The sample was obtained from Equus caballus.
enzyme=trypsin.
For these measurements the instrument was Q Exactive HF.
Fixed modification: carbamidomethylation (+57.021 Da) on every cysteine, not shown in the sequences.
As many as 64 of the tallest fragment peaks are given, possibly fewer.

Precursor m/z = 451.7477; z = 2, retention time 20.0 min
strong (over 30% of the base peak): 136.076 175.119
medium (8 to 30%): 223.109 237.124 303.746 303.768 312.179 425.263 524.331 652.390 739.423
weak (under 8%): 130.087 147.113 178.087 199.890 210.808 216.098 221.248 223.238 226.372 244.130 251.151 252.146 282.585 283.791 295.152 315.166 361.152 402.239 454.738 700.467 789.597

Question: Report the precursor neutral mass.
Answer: 901.481 Da, the result of (m/z minus 1.00728) times 2.

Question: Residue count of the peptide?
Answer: 7 amino acid residues.

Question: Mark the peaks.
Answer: imm. Y (136.08); y1 (175.12); SQ internal (216.10); a2 (223.11); IH internal (251.15); y2-NH3 (295.15); y2 (312.18); SQV internal (315.17); b3-H2O (361.15); y3 (425.26); y4 (524.33); y5 (652.39); y6 (739.42)

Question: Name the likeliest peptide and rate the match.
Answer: YSQVIHR
Est. probability: 99%

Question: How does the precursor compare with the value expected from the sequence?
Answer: Expected m/z 451.7458; deviation +4.3 ppm.

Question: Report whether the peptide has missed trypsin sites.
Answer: No missed sites.